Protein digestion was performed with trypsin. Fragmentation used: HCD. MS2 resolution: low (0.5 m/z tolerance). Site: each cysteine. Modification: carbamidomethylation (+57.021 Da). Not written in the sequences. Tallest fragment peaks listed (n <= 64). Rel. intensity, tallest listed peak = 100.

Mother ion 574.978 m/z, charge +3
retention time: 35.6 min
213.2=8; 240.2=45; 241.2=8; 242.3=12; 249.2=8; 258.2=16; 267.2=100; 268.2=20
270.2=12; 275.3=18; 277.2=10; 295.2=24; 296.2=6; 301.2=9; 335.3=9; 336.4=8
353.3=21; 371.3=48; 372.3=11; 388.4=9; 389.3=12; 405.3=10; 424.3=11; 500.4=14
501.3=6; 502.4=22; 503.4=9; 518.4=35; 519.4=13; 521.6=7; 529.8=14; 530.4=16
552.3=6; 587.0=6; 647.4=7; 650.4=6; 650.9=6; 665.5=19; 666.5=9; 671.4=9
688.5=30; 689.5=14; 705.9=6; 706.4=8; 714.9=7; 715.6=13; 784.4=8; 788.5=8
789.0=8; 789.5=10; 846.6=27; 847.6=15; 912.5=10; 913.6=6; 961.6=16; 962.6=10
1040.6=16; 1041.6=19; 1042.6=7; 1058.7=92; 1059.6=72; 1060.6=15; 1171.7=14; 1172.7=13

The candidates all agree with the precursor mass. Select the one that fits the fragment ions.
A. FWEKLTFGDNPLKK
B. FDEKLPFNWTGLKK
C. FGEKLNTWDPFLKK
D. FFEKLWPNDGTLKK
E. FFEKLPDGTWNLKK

E, peptide FFEKLPDGTWNLKK. The matched b and y ions number 6 for A, 6 for B, 6 for C, 13 for D and 19 for E.

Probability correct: 99%
Explained peaks: 275.3 [y2]; 388.4 [y3]; 502.4 [y4]; 688.5 [y5]; 789.5 [y6]; 846.6 [y7]; 961.6 [y8]; 1058.7 [y9]; 529.8 [y9++]; 1171.7 [y10]; 650.4 [y11++]; 714.9 [y12++]; 788.5 [y13++]; 295.2 [b2]; 424.3 [b3]; 552.3 [b4]; 665.5 [b5]; 518.4 [b9++]; 258.2 [y2-NH3]; 371.3 [y3-NH3]; 671.4 [y5-NH3]; 1040.6 [y9-H2O]; 1041.6 [y9-NH3]; 705.9 [y12-H2O++]; 647.4 [b5-H2O]; 267.2 [a2]; 372.3 [y3-NH3 isotope]; 503.4 [y4 isotope]; 666.5 [b5 isotope]; 689.5 [y5 isotope]; 847.6 [y7 isotope]; 962.6 [y8 isotope]; 1042.6 [y9-NH3 isotope]; 1059.6 [y9 isotope]